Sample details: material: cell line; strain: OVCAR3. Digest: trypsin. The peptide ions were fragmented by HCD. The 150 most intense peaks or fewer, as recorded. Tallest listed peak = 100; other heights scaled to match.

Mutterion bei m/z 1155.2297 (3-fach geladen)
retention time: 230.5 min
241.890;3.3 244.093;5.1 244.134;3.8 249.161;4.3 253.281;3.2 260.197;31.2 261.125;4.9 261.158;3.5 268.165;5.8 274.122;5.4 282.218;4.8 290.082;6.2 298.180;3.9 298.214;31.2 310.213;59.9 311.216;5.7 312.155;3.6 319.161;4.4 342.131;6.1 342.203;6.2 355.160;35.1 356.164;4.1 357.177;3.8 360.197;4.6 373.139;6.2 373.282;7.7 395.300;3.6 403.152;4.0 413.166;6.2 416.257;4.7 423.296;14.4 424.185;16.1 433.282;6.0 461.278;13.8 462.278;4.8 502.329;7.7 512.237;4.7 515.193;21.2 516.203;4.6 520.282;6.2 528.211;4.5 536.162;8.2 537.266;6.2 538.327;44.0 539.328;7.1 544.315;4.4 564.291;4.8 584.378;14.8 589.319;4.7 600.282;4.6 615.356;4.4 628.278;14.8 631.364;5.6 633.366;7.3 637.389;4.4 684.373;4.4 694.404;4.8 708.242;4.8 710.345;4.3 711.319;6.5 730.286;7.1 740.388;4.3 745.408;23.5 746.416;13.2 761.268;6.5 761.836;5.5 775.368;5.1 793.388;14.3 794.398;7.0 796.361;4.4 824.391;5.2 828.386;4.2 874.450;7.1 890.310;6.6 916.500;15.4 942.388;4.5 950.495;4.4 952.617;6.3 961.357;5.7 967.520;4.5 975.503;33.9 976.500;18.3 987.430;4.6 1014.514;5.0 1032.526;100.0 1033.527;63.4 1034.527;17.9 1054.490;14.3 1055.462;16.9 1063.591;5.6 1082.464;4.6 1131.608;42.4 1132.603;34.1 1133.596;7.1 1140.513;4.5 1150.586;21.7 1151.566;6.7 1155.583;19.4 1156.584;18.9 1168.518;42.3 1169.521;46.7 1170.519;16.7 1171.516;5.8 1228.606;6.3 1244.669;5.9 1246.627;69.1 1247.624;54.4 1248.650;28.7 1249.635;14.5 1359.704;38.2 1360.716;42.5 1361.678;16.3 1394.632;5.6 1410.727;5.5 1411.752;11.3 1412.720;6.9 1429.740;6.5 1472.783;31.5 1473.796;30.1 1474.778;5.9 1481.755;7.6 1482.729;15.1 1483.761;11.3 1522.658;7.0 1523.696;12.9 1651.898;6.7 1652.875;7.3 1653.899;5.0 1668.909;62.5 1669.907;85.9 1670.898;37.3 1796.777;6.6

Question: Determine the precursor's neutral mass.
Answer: In daltons, 3462.667, from (m/z − 1.00728) × 3.

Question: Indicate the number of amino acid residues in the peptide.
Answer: 31 residues.

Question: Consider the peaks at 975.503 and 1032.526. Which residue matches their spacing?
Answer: A difference of 57.023 is observed; it matches glycine (G), residue mass 57.021.

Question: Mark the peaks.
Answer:
1032.526 → y9
1669.907 → y15 M+1
1246.627 → y11
1033.527 → y9 M+1
1668.909 → y15
310.213 → internal LPV
1247.624 → y11 M+1
1169.521 → b11 M+1
538.327 → internal PVILD
1360.716 → y12 M+1
1131.608 → y10
1168.518 → b11
1359.704 → y12
1670.898 → y15 M+2
355.160 → internal PQE
1132.603 → y10 M+1
975.503 → y8
1472.783 → y13
260.197 → y2
298.214 → b3
1473.796 → y13 M+1
745.408 → y6
515.193 → internal PQEC[Carbamidomethyl]
976.500 → y8 M+1
1034.527 → y9 M+2
1170.519 → b11 M+2
628.278 → internal PQEC[Carbamidomethyl]L
423.296 → internal LPVI
793.388 → b7
1054.490 → b10
461.278 → b4
746.416 → y6 M+1
373.282 → y3
502.329 → y4
633.366 → b6
1133.596 → y10 M+2
874.450 → y7
539.328 → internal PVILD M+1
794.398 → b7 M+1
1522.658 → b14
1651.898 → y15-NH3
1228.606 → y11-H2O
373.139 → internal ENE
342.203 → internal ILD
290.082 → internal EC[Carbamidomethyl]
433.282 → a4
1171.516 → b11 M+3
311.216 → internal LPV M+1
631.364 → y5
274.122 → internal C[Carbamidomethyl]L
244.093 → internal EN
775.368 → b7-H2O
1014.514 → y9-H2O
462.278 → b4 M+1
544.315 → b5-H2O
615.356 → b6-H2O
356.164 → internal PQE M+1

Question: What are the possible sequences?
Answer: LALYTAC[Carbamidomethyl]GGM[Oxidation]NPQEC[Carbamidomethyl]LPVILDVGTENEELLK
Estimated probability: 0.99

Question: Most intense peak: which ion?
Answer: m/z 1032.526 is assigned as y9, that is, the last 9 residues (GTENEELLK), charge 1+.